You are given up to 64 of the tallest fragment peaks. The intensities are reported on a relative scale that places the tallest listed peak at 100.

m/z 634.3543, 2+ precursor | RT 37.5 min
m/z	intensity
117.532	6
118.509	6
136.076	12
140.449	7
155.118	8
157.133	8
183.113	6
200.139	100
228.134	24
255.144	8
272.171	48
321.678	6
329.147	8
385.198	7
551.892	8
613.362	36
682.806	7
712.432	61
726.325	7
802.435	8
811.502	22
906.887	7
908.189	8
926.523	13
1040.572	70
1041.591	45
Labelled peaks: y2 (272.17); y5 (613.36); y6 (712.43); y7 (811.50); y8 (926.52); y9 (1040.57); b2 (228.13); y2-NH3 (255.14); a2 (200.14)
Proposed sequence: NINDVVVIEPR
Estimated confidence: 99%
Modifications: none; Monoisotopic mass: 1266.6932 Da; Intensity explained: 70%; Backbone bonds with an ion: 6 of 10; Source protein: Cell shape-determining protein MreC (mreC, Q18B04); Position in protein: 286-296; Observed mass: 1266.694 Da; Stretches of unproven order: N1-I2, V7-E9, P10-R11

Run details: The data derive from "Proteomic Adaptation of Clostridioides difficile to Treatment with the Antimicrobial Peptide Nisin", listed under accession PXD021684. Species of origin: Clostridioides difficile 630. Sample conditions: strain: 630Δerm; genotype: wild type; material: cells; medium: brain heart infusion; treatment: none (control, before nisin); time: 0 min; extract: membrane fraction; method: Q Exactive, top10 DDA. The proteins underwent trypsin digestion. Dissociation method: HCD.